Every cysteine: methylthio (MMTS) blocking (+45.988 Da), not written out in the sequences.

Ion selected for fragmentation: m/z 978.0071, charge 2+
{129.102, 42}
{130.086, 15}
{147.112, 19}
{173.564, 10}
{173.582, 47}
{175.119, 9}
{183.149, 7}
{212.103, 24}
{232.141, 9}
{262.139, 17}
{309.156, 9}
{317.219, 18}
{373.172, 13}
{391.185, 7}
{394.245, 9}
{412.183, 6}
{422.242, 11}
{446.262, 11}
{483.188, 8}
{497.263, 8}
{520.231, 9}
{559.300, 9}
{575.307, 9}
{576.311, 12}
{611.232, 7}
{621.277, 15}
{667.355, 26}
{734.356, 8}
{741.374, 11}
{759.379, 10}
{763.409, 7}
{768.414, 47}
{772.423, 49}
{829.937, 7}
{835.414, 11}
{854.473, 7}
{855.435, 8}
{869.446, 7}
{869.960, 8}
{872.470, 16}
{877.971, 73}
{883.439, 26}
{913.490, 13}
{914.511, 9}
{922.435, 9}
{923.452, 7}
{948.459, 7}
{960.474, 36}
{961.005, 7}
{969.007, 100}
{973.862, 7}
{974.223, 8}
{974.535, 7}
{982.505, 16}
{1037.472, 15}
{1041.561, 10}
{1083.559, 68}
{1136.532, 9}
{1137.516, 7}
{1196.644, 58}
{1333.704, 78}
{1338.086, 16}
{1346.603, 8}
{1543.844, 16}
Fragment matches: 175.119 y1, 232.141 y2, 497.263 y4, 768.414 y7, 883.439 y8, 982.505 y9, 1083.559 y10, 1196.644 y11, 1333.704 y12, 1543.844 y14, 772.423 y14^2+, 877.971 y16^2+, 913.490 y17^2+, 412.183 b4, 759.379 b7, 872.470 b8, 763.409 y14-H2O^2+, 869.446 y16-NH3^2+, 741.374 b7-H2O, 855.435 b8-NH3, 969.007 p-H2O^2+, 212.103 int PN, 309.156 int PNP, 373.172 int VDTG, 422.242 int PNPI, 559.300 int PNPIH
Hits:
  EAPNPIHLTVDTGLQHGR: 99%
Calculated monoisotopic mass: 1954.0021 Da | Share of listed intensity explained: 59% | Backbone bonds with an ion: 12 of 17 | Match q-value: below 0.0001 | Source protein: Eukaryotic translation initiation factor 3 subunit F (Eif3f, Q9DCH4) | Protein positions: 197-214

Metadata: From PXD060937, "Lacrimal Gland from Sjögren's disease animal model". The sample is from Mus musculus. Sample details: material: lacrimal gland; strain: BALB/c; health: healthy control; time: 38 weeks of age; extract: urea lysate, S-Trap tryptic digest. Proteins were digested with trypsin. Instrument: Orbitrap Fusion ETD (fragmentation by HCD).